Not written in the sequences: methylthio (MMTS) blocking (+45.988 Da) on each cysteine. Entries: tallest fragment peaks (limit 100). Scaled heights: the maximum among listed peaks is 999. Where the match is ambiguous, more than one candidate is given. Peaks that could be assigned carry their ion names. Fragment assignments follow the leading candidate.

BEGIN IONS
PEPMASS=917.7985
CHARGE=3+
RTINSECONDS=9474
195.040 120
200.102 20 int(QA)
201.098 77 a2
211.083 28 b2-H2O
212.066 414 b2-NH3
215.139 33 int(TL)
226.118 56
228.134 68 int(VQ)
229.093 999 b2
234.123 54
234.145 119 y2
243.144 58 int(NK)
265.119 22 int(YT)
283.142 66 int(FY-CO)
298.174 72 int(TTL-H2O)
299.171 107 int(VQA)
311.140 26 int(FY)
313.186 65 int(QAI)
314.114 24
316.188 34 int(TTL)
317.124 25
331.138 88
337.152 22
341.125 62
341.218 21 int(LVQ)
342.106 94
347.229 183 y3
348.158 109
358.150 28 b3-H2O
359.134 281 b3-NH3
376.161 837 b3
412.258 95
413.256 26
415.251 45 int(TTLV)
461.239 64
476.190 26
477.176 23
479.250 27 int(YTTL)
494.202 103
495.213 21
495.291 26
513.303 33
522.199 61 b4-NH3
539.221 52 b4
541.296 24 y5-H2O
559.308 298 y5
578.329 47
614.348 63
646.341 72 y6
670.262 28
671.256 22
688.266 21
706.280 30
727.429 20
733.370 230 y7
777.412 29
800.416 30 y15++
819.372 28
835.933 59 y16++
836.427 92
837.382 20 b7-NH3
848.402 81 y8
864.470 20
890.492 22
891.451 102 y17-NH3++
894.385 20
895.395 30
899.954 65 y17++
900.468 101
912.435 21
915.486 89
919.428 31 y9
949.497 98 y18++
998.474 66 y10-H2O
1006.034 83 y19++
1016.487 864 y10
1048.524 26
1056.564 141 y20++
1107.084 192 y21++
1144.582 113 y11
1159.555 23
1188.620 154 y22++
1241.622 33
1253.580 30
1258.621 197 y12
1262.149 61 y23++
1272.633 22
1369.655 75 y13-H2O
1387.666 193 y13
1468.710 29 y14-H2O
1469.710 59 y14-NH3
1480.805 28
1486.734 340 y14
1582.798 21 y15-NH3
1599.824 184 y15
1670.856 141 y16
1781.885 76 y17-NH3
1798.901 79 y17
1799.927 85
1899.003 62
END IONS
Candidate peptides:
  NNFYTTLVQAIVENKPADSSPDLSK - confident
Modified residues: none; Chemical formula: C121H191N31O42; Theoretical neutral mass: 2750.3763 Da; Backbone bonds with an ion: 21 of 24; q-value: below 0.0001; Order taken from the database: P21-D22, S24-K25

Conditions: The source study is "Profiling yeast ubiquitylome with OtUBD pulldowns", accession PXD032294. The sample analysed here came from Saccharomyces cerevisiae. The digest was prepared with trypsin. The spectra were recorded on Q Exactive.